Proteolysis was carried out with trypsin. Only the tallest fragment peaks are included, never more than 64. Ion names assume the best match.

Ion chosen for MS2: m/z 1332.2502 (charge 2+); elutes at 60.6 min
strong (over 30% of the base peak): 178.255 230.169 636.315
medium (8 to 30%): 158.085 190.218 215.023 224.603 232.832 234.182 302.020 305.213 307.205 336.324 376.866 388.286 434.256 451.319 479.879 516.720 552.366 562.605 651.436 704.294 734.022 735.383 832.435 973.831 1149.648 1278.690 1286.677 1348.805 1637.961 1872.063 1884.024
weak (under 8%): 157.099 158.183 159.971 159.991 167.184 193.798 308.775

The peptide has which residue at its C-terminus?
That is lysine (K).

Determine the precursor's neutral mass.
Subtract 1.00728 from the m/z and multiply the result by 2: 2662.486 Da.

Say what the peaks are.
[(451.319, "y1+ +K(tmtpro)"), (552.366, "y2+ +T"), (651.436, "y3+ +V"), (1286.677, "y8+"), (434.256, "b1+ +(tmtpro)-E"), (636.315, "b3+ +SD"), (735.383, "b4+ +V"), (832.435, "b5+ +P"), (1884.024, "b11+"), (305.213, "whole tag")]

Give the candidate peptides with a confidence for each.
(tmtpro)-ESDVPLK(tmtpro)TEEFEVTK(tmtpro)
Estimated confidence: firm, 99%

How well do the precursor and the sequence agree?
The mass error is -1.1 ppm, as the calculated m/z is 1332.2516.